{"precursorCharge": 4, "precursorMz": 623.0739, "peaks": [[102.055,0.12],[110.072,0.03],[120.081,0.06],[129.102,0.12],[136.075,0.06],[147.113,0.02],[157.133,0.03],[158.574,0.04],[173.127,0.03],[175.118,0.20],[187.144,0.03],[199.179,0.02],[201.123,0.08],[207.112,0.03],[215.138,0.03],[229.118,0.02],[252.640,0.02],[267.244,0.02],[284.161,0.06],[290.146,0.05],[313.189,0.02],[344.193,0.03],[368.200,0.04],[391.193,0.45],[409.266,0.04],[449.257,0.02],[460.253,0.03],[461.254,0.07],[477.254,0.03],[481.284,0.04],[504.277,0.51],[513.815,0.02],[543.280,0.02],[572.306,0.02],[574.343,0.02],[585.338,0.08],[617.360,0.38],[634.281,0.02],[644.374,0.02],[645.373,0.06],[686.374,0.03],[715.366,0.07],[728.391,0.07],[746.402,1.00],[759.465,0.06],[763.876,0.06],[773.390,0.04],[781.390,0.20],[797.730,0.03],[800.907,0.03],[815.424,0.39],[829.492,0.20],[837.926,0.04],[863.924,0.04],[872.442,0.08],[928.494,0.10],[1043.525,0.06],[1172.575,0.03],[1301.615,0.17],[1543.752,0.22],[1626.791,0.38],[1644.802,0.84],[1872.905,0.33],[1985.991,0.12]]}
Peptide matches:
1) VSRLETELDEEKNTVELLTDR | near certain, 99%
Modifications: none
Molecular formula: C104H177N29O41
Mass error: +0.3 ppm
Matched intensity: 83%
Bonds covered: 16 of 20
Species: Homo sapiens
Stretches of unproven order: V1-E5
Peaks accounted for:
m/z 102.06: E immonium
m/z 173.13: internal TV-CO
m/z 175.12: y1
m/z 187.14: internal LT-CO
m/z 201.12: internal TV
m/z 215.14: internal LT
m/z 229.12: internal LD
m/z 252.64: y4++
m/z 284.16: b5-H2O++
m/z 290.15: y2
m/z 344.19: internal KNT
m/z 391.19: y3
m/z 504.28: y4
m/z 585.34: b5
m/z 617.36: y5
m/z 686.37: b6
m/z 715.37: b12++
m/z 728.39: y6-H2O
m/z 746.40: y6
m/z 763.88: b13-NH3++
m/z 781.39: y13++
m/z 815.42: b7
m/z 837.93: y14++
m/z 863.92: b15-NH3++
m/z 872.44: b15++
m/z 928.49: b8
m/z 1043.53: b9
m/z 1172.58: b10
m/z 1301.62: b11
m/z 1543.75: b13
m/z 1626.79: b14-H2O
m/z 1644.80: b14
m/z 1872.91: b16
m/z 1985.99: b17

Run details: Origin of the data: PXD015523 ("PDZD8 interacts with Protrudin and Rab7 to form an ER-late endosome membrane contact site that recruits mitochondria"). The sample was sourced from Homo sapiens. The sample: strain: HCT116; material: cells; treatment: DSP crosslinking; extract: immunoprecipitation, on-bead tryptic digest. Peptides were generated by digestion with trypsin. The measurements were made on Q Exactive Plus. Multiply charged fragments may be listed at their singly charged m/z, since the data were charge-deconvoluted.